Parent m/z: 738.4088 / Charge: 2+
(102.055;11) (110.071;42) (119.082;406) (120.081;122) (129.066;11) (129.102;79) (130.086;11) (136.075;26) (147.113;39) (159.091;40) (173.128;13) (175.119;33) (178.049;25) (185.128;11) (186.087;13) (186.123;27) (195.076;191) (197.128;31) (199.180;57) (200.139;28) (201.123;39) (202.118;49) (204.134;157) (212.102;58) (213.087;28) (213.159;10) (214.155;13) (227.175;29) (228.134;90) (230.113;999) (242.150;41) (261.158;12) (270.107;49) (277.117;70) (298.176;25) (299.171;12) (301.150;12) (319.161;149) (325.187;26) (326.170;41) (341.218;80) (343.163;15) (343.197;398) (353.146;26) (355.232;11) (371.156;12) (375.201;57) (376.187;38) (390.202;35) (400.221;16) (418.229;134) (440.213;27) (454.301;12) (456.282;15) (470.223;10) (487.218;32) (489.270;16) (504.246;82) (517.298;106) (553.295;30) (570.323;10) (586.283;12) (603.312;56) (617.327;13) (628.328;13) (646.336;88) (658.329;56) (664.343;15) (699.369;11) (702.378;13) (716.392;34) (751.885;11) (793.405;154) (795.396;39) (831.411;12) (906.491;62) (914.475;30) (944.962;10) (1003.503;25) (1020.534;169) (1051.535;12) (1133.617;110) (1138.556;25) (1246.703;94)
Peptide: TQLINLFEVVDGK, confident, 99%
Precursor error: -0.1 ppm; Explained intensity: 73%; Backbone bonds with an ion: 11 of 12; Precursor neutral mass: 1474.803 Da; Order not shown by the fragments: T1-Q2
Ion assignments: 102.055 is imm E, 120.081 is imm F, 129.102 is y1-H2O+, 130.086 is y1-NH3+, 147.113 is y1+, 186.123 is y2-H2O+, 199.180 is int LI-CO, 200.139 is int IN-CO, 202.118 is a2+, 204.134 is y2+, 212.102 is b2-H2O+, 213.087 is b2-NH3+, 214.155 is int QL-CO, 227.175 is int LI, 228.134 is int IN, 230.113 is b2+, 242.150 is int QL, 261.158 is int LF, 277.117 is int FE, 301.150 is y3-H2O+, 319.161 is y3+, 325.187 is b3-H2O+, 326.170 is b3-NH3+, 341.218 is int LIN, 343.197 is b3+, 355.232 is int QLI, 375.201 is int NLF, 376.187 is int FEV, 390.202 is int LFE, 400.221 is y4-H2O+, 418.229 is y4+, 454.301 is int LINL, 456.282 is b4+, 489.270 is int LFEV, 504.246 is int NLFE, 517.298 is y5+, 553.295 is b5-NH3+, 570.323 is b5+, 628.328 is y6-H2O+, 646.336 is y6+, 793.405 is y7+, 906.491 is y8+, 1003.503 is y9-NH3+, 1020.534 is y9+, 1133.617 is y10+, 1246.703 is y11+

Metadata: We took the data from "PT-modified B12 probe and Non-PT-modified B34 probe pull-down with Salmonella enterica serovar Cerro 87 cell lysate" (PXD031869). Taxonomy: Salmonella enterica subsp. enterica serovar Cerro. Sample details: strain: Cerro 87; material: cell lysate pull-down; medium: LB; treatment: PT-modified DNA probe B12 pull-down. The protease used was trypsin. Mass spectrometer used: Q Exactive.